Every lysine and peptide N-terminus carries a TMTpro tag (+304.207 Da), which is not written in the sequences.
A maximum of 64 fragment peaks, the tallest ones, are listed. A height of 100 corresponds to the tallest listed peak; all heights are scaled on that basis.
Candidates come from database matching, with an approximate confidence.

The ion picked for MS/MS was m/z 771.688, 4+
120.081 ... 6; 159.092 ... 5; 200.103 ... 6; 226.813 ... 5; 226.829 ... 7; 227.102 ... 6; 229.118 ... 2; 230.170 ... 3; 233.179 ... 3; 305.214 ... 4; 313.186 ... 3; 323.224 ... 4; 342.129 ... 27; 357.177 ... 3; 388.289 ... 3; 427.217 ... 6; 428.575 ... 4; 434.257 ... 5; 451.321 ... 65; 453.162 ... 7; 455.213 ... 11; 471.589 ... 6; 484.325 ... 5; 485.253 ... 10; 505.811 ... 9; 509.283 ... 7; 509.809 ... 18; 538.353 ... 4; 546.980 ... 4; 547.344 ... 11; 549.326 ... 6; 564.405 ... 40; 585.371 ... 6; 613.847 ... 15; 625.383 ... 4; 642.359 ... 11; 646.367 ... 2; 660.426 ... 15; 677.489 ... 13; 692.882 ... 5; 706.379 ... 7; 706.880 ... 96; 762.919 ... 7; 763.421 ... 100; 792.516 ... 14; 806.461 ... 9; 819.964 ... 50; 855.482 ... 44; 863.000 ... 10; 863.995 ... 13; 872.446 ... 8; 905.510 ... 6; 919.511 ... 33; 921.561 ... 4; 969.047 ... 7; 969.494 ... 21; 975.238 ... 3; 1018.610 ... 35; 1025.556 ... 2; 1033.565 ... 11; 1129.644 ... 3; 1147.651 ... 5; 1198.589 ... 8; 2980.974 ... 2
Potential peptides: {"SDKASEGELLAQVEPEDLIK": "99%"}
PTMs: only the fixed ones
Calculated mass: 3082.7219 Da
Bonds covered: 16 of 19
Fragment ions:
  200.103 internal AQ
  227.102 internal EP
  229.118 internal VE
  305.214 cleaved tag
  313.186 internal LAQ
  342.129 internal PED
  357.177 internal QVE
  451.321 y1
  455.213 internal VEPE
  505.811 b4++
  509.809 y6++
  549.326 b5++
  564.405 y2
  613.847 b6++
  642.359 b7++
  677.489 y3
  706.880 b8++
  763.421 b9++
  792.516 y4
  819.964 b10++
  855.482 b11++
  919.511 b12++
  921.561 y5
  969.047 b13++
  1018.610 y6
  1033.565 b14++
  1129.644 y7-H2O
  1147.651 y7

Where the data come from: Digestion was done with trypsin. The data come from Orbitrap Fusion Lumos.